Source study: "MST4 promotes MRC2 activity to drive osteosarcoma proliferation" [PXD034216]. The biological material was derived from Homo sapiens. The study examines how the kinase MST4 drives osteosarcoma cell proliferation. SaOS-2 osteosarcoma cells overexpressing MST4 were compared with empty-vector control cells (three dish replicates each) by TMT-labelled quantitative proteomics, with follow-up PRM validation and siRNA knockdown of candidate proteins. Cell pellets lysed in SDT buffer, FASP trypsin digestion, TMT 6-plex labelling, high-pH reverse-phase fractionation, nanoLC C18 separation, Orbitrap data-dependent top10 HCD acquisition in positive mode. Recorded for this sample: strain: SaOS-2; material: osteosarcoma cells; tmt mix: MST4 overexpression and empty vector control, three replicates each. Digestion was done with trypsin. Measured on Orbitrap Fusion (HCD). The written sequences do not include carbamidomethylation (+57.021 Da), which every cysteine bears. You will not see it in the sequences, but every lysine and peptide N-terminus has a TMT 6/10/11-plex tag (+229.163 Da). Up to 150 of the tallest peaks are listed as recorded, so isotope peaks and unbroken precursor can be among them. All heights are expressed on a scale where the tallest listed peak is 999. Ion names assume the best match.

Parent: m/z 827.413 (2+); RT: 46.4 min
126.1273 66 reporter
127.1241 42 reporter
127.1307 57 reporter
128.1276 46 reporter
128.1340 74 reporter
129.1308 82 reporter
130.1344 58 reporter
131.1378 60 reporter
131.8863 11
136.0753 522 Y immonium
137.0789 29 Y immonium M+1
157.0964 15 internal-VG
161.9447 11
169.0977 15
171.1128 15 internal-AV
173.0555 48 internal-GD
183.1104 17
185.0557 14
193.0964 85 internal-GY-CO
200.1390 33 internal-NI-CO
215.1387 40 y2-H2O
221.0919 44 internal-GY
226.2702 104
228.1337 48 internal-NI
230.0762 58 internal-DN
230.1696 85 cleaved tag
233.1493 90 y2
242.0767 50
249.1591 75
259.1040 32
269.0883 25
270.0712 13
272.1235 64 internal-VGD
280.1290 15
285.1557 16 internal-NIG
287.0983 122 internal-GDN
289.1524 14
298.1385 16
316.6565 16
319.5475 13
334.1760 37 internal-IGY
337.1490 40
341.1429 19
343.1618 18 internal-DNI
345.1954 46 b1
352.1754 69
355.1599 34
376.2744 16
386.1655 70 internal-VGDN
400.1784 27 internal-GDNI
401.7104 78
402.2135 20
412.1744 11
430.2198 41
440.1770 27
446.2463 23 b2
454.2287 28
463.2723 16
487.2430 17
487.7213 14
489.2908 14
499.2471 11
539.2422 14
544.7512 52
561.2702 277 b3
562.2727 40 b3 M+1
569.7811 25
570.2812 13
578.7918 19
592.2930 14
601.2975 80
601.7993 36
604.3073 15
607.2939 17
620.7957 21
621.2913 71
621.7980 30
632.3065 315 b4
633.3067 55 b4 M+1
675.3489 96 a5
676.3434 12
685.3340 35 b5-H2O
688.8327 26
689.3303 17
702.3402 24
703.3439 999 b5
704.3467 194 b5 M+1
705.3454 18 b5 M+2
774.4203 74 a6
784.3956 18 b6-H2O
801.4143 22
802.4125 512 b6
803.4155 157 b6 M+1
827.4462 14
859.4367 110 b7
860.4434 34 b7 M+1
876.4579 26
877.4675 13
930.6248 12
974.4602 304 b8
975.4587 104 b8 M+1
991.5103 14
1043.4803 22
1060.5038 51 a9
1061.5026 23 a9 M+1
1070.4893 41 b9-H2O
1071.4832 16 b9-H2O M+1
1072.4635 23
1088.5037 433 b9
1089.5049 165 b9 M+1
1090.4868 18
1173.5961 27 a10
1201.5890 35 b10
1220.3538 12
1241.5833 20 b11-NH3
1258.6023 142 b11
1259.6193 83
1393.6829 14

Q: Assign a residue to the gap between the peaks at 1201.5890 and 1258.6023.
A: The residue matching the gap of 57.0133 is glycine (G), residue mass 57.0215.

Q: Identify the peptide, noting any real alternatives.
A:
1. DTDAAVGDNIGYIT: 99%

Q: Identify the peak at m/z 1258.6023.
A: m/z 1258.6023 represents b11, namely the first 11 residues (DTDAAVGDNIG), charge 1+.

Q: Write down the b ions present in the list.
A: b1, b2, b3, b4, b5, b6, b7, b8, b9, b10 and b11.